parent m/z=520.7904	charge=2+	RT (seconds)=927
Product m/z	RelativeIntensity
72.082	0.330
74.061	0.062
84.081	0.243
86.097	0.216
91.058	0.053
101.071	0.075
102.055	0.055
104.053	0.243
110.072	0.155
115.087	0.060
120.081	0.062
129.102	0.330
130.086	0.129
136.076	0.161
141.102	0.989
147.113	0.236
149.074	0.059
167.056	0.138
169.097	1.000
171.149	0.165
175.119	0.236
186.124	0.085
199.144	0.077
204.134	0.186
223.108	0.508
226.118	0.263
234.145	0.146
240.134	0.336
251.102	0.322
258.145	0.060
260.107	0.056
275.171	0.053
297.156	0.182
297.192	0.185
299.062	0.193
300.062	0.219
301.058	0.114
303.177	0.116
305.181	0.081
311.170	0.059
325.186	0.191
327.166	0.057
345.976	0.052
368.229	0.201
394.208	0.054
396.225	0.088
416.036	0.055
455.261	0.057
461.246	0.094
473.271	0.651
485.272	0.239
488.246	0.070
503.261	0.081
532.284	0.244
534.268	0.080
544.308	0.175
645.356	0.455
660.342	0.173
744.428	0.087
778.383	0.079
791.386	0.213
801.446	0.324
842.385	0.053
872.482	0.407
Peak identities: 72.08 is immonium V | 74.06 is immonium T | 84.08 is immonium K-NH3 | 129.10 is y1-H2O+ | 130.09 is y1-NH3+ | 141.10 is a2+ | 147.11 is y1+ | 169.10 is b2+ | 226.12 is int. PAG | 234.15 is y2+ | 240.13 is b3+ | 258.15 is int. GVT | 297.16 is b4+ | 305.18 is y3+ | 311.17 is int. APAA | 325.19 is int. PAGV | 327.17 is int. PAAS | 368.23 is a5+ | 396.23 is b5+ | 455.26 is y5-H2O+ | 473.27 is y5+ | 485.27 is y11++ | 544.31 is y6+ | 645.36 is y7+ | 744.43 is y8+ | 801.45 is y9+ | 872.48 is y10+
Potential peptides: {"APAGVTAPAASK": 0.99}
PTMs: none
Mass error: +0.0 ppm
Backbone bonds with an ion: 10 of 11
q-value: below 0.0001
Protein: Peptidyl-prolyl cis-trans isomerase (MXAN_3763, Q1D5X8)
Taxon: Myxococcus xanthus
Precursor neutral mass: 1039.566 Da
Order not fixed by the main ion series: P8-A9
Likely also present: SYMQAANTR/2 at m/z 521.24, with 175.12 is y1+ | 251.10 is b2+ | 461.25 is y4+ | 532.28 is y5+ | 660.34 is y6+ | 791.39 is y7+

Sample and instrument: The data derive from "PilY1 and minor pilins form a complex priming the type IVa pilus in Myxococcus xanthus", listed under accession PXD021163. The sample derives from Myxococcus xanthus DK 1622. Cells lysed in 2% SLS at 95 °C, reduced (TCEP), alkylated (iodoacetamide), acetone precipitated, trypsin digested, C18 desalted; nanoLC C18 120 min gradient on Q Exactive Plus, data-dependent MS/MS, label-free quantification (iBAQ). Conditions of this sample: strain: DK1622 derivative. Proteins were proteolysed with trypsin.